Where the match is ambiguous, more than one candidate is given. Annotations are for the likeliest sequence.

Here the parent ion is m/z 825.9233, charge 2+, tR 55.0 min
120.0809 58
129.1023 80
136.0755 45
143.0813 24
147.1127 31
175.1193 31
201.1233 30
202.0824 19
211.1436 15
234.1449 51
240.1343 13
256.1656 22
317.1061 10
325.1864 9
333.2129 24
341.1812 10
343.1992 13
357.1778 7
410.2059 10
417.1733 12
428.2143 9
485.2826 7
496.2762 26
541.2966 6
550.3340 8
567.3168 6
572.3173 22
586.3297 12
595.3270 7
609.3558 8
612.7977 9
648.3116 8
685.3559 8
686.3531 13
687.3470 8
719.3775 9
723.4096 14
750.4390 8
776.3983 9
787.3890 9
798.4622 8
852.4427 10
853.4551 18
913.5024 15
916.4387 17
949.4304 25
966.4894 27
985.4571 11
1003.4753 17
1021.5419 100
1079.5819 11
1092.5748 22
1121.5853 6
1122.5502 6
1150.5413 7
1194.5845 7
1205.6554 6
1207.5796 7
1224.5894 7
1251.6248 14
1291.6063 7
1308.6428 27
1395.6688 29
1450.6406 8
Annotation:
ion	m/z
y1	147.1127
y2	234.1449
y3	333.2129
y4	496.2762
y5	609.3558
y6	723.4096
y7	852.4427
y8	966.4894
y9	1079.5819
y10	1194.5845
y11	1251.6248
y12	1308.6428
y13	1395.6688
b2	143.0813
b3	256.1656
b4	343.1992
b8	685.3559
y1-H2O	129.1023
y12-NH3	1291.6063
b4-H2O	325.1864
SGG internal	202.0824
LNE internal	357.1778
imm(Y)	136.0755
Putative peptide: AALSGGDLNENLYVSK [secure]
Modifications: none | Theoretical neutral mass: 1649.8261 Da | From protein: Zinc finger protein 280B (Zfp280b, Q505F4) | Neutral mass: 1649.832 Da

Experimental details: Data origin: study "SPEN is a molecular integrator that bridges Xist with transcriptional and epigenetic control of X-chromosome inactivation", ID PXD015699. The sample was obtained from Mus musculus. Digestion was done with trypsin. How were the spectra acquired? On Q Exactive HF-X, using HCD.